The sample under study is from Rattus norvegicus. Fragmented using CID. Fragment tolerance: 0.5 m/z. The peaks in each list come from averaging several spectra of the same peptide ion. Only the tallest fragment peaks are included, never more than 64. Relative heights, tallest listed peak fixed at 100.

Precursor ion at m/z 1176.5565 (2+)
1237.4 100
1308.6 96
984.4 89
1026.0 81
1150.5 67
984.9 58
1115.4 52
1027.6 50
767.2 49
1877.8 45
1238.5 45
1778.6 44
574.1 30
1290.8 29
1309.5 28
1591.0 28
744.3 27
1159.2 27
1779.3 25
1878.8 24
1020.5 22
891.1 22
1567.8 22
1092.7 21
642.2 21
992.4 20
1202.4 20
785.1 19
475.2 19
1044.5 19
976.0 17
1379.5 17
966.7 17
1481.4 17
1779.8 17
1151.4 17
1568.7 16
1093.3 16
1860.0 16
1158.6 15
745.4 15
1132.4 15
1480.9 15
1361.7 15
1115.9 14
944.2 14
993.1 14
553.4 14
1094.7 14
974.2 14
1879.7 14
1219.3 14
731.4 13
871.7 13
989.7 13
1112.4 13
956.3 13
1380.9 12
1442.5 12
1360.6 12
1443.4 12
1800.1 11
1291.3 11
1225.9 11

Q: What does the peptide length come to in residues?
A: The peptide is 24 residues long.

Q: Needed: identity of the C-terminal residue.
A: The residue is lysine (K).

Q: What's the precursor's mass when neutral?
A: Computed: 2351.098 Da. Method: (m/z − 1.00728) × 2.

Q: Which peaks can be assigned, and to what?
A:
475.2: y4
574.1: y5 +V
744.3: y7 +GL
992.4: y9 +TM(ox)
1093.3: y10 +T
1150.5: y11 +G
1237.4: y12 +S
1308.6: y13 +A
1379.5: y14 +A
1567.8: y16 +ST
984.4: y20^2
553.4: b6
785.1: b8 +TM
1044.5: b11 +STA
1115.4: b12 +A
1202.4: b13 +S
1360.6: b15 +GT
1778.6: b19
1877.8: b20 +V
1132.4: y11-18
767.2: b8-18
956.3: b10-17
745.4: y7 M+1
1151.4: y11 M+1
1238.5: y12 M+1
1309.5: y13 M+1
1568.7: y16 M+1
1878.8: b20 M+1

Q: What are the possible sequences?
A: Q(pyro)TTAPATMSTAASGTTM(ox)GLVEQAK
Assignment confidence: 99%
Other possibilities: none

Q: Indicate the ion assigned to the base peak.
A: m/z 1237.4 is assigned as y12, that is, the last 12 residues (SGTTMGLVEQAK), charge 1+.

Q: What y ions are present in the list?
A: y4, y5, y7, y9, y10, y11, y12, y13, y14, y16 and y20.

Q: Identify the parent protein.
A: Calcium/calmodulin-dependent protein kinase type II subunit beta (Camk2b, P08413), residues 319 to 342.